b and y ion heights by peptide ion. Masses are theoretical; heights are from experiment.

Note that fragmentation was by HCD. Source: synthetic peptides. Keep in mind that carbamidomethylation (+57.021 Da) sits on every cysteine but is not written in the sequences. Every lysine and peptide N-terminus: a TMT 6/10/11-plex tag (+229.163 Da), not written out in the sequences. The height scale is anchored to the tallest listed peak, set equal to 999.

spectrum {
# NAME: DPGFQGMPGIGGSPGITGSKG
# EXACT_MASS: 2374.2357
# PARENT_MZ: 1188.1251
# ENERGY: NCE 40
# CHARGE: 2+
mass/charge | RA | Annotation
345.197 | 999 | b(1)
433.297 | 140 | y(2)
442.250 | 40 | b(2)
499.271 | 140 | b(3)
520.329 | 100 | y(3)
577.351 | 230 | y(4)
646.340 | 180 | b(4)
678.398 | 270 | y(5)
707.399 | 20 | y(14)^2+
774.398 | 180 | b(5)
791.482 | 50 | y(6)
831.420 | 340 | b(6)
848.504 | 40 | y(7)
945.557 | 360 | y(8)
962.460 | 180 | b(7)
1032.589 | 50 | y(9)
1089.610 | 50 | y(10)
1116.535 | 40 | b(9)
1146.632 | 110 | y(11)
1229.619 | 20 | b(10)
1259.716 | 20 | y(12)
1316.737 | 20 | y(13)
1413.790 | 140 | y(14)
1601.852 | 10 | y(16)
}

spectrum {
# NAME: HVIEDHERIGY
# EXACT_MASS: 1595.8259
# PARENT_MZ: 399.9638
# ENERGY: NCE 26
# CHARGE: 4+
mass/charge | RA | Annotation
182.081 | 120 | y(1)
184.118 | 230 | b(1)^2+
233.652 | 50 | b(2)^2+
239.103 | 60 | y(2)
290.194 | 60 | b(3)^2+
320.842 | 70 | b(6)^3+
352.187 | 20 | y(3)
363.856 | 30 | b(7)^3+
367.229 | 999 | b(1)
387.698 | 200 | y(6)^2+
410.875 | 30 | y(10)^3+
412.229 | 130 | b(5)^2+
415.889 | 170 | b(8)^3+
445.212 | 130 | y(7)^2+
453.584 | 20 | b(9)^3+
466.298 | 410 | b(2)
472.591 | 180 | b(10)^3+
480.759 | 50 | b(6)^2+
508.288 | 210 | y(4)
509.733 | 270 | y(8)^2+
545.280 | 20 | b(7)^2+
566.275 | 659 | y(9)^2+
579.382 | 40 | b(3)
615.809 | 140 | y(10)^2+
623.331 | 50 | b(8)^2+
637.330 | 509 | y(5)
708.424 | 30 | b(4)
774.389 | 120 | y(6)
823.451 | 90 | b(5)
889.416 | 160 | y(7)
1018.459 | 130 | y(8)
}

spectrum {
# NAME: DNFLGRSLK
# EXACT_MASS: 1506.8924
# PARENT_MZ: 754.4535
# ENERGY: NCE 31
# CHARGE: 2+
mass/charge | RA | Annotation
345.197 | 90 | b(1)
376.276 | 100 | y(1)
459.240 | 40 | b(2)
466.761 | 10 | b(6)^2+
489.360 | 30 | y(2)
510.277 | 20 | b(7)^2+
525.337 | 30 | y(7)^2+
566.819 | 20 | b(8)^2+
582.359 | 999 | y(8)^2+
606.308 | 40 | b(3)
719.393 | 50 | b(4)
776.414 | 10 | b(5)
789.514 | 40 | y(5)
902.598 | 40 | y(6)
932.515 | 40 | b(6)
1019.547 | 20 | b(7)
1049.667 | 30 | y(7)
1132.631 | 40 | b(8)
1163.710 | 100 | y(8)
}

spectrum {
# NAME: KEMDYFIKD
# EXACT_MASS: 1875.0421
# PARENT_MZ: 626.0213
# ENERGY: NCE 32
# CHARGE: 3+
mass/charge | RA | Annotation
358.739 | 100 | b(2)^2+
481.773 | 999 | b(4)^2+
491.303 | 200 | y(2)
563.304 | 200 | b(5)^2+
604.387 | 200 | y(3)
636.839 | 200 | b(6)^2+
751.455 | 100 | y(4)
914.518 | 300 | y(5)
}